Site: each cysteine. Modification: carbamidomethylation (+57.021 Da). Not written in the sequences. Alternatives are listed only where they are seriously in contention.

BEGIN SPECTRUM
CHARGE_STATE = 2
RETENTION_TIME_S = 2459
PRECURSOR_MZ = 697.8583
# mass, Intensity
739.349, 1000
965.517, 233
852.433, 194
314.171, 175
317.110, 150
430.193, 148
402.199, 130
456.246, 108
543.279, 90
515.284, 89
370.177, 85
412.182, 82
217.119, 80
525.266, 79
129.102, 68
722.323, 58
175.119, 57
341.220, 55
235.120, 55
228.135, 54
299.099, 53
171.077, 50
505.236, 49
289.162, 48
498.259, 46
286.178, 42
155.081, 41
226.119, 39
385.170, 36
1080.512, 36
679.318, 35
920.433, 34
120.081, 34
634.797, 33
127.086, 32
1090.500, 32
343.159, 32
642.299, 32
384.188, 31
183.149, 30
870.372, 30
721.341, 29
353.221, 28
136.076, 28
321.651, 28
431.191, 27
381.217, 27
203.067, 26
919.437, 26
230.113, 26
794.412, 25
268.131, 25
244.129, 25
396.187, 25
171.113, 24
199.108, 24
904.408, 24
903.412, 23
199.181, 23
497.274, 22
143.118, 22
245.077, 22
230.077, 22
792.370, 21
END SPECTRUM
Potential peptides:
1. SDGGILIPHSENR | very high
Mods: none | Precursor error: +5.1 ppm | Specificity: one end was not made by the enzyme
Matched peaks:
internal-GI-CO 143.118
internal-GI 171.113
y1 175.119
b2 203.067
internal-GGI 228.135
internal-DGG 230.077
internal-PH 235.120
y2 289.162
b4-H2O 299.099
b4 317.110
internal-GGIL 341.220
internal-DGGI 343.159
y6 2+ 370.177
a5 402.199
b5-H2O 412.182
b5 430.193
y4 505.236
a6 515.284
b6-H2O 525.266
b6 543.279
y5 642.299
y6-H2O 721.341
y6-NH3 722.323
y6 739.349
y7 852.433
y8 965.517

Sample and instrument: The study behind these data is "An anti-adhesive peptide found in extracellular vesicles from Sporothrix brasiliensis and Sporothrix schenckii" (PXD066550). The sample originates from Sporothrix sp. Proteolysis was carried out with trypsin. Spectra were recorded on Orbitrap Exploris 480 using HCD fragmentation.